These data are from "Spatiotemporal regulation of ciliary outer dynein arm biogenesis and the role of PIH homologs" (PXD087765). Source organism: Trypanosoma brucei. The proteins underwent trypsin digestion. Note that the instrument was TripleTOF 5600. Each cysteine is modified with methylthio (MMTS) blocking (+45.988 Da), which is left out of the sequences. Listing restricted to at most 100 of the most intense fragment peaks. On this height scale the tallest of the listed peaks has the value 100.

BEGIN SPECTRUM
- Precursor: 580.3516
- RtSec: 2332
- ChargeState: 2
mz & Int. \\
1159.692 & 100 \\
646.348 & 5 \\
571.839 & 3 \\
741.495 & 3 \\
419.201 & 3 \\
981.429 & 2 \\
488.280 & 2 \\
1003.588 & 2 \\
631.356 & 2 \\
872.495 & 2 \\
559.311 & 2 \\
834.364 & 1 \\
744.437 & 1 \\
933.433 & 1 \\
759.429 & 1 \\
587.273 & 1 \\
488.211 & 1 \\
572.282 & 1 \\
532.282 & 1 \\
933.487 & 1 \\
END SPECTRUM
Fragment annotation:
741.495  y6
1003.588  y8 +FD
419.201  b3 +RFD
532.282  b4 +L
631.356  b5 +V
744.437  b6 +I
872.495  b7 +Q
571.839  precursor-NH3++
1159.692  precursor
Putative peptide: RFDLVIQLR, good, 90%
Error: +1.1 ppm
Protein: Carbamoyl phosphate synthase arginine-specific large chain (Tb05.6E7.720, Q57U86)
Observed mass: 1158.689 Da
Order taken from the database: F2-D3, L8-R9